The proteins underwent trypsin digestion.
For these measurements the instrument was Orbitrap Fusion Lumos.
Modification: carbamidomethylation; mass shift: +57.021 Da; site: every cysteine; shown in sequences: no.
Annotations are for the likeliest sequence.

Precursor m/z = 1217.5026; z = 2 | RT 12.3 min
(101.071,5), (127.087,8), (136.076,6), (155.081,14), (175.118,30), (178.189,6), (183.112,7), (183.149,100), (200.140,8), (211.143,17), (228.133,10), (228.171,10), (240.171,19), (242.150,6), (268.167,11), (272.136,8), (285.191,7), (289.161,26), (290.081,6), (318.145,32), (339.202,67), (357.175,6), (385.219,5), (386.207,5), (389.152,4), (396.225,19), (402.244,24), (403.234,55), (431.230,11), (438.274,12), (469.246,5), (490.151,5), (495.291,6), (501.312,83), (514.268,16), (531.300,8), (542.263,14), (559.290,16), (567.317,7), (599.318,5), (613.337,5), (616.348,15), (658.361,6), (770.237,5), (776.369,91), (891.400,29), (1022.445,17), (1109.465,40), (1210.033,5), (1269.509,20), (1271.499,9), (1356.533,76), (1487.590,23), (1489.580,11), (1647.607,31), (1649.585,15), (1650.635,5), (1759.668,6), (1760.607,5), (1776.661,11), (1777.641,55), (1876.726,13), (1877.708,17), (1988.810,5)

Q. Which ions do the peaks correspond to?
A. 183.149 int PI-CO; 776.369 y6; 501.312 y4; 1356.533 y11; 339.202 int PIQ; 403.234 a4; 1109.465 y9; 318.145 b3; 1647.607 y13; 175.118 y1; 891.400 y7; 289.161 y2; 402.244 y3; 1487.590 y12; 1269.509 y10; 396.225 int GPIQ; 211.143 int PI; 1022.445 y8; 559.290 b5; 616.348 y5; 155.081 int GP; 542.263 b5-NH3; 438.274 int PIQV; 431.230 b4; 1776.661 y14; 268.167 int GPI; 228.133 int QV; 200.140 int QV-CO; 272.136 y2-NH3; 127.087 int GP-CO; 567.317 int PIQVE; 290.081 int EC; 136.076 immonium Y; 357.175 int QVE; 658.361 b6; 242.150 int IQ; 385.219 y3-NH3; 599.318 y5-NH3; 101.071 immonium Q; 389.152 int VEC

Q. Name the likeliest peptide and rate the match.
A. {"YGPIQVECMSCSMDCDVINR": 0.99}